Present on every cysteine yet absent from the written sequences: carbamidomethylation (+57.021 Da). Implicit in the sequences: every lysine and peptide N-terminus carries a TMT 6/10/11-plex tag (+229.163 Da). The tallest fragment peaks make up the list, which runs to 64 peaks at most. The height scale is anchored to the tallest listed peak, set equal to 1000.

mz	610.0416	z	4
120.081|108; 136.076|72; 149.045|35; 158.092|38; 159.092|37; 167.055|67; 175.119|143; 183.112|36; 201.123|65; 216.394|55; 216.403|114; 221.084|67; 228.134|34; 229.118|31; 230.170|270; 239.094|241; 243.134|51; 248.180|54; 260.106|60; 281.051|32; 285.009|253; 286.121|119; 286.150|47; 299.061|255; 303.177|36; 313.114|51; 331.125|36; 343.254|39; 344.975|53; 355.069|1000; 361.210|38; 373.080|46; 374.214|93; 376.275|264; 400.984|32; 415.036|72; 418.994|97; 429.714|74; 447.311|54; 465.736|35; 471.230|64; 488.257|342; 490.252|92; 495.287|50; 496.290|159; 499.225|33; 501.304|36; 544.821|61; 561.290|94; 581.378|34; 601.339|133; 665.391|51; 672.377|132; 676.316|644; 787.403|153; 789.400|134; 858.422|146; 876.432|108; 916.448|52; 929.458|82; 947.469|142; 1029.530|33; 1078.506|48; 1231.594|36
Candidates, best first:
  MEADISAMQSDLEDAINAQR | 0.99
Modified residues: only the fixed ones; Elemental formula: C96[13C]4H166N27[15N]O38S2; Calculated mass: 2436.1464 Da; Precursor mass error: -3.7 ppm; Explained intensity: 44%; Cleavages seen: 18 of 19; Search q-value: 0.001; Protein: Paramyosin (A0A286QYA2); Location: 653-672; Order not shown by the fragments: S10-D11
Fragment assignments:
| m/z | ion |
|---|---|
| 175.119 | y1 |
| 303.177 | y2 |
| 374.214 | y3 |
| 488.257 | y4 |
| 601.339 | y5 |
| 672.377 | y6 |
| 787.403 | y7 |
| 916.448 | y8 |
| 1029.530 | y9 |
| 1231.594 | y11 |
| 361.210 | b1 |
| 490.252 | b2 |
| 561.290 | b3 |
| 676.316 | b4 |
| 789.400 | b5 |
| 876.432 | b6 |
| 947.469 | b7 |
| 1078.506 | b8 |
| 158.092 | y1-NH3 |
| 286.150 | y2-NH3 |
| 471.230 | y4-NH3 |
| 858.422 | b6-H2O |
| 929.458 | b7-H2O |
| 313.114 | int(QSD-H2O) |
| 331.125 | int(QSD) |
| 230.170 | intact tag |

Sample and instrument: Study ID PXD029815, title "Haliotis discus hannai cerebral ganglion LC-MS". The sample comes from Haliotis discus hannai. Cleaved with trypsin. MS2 spectra: HCD, acquired on LTQ FT.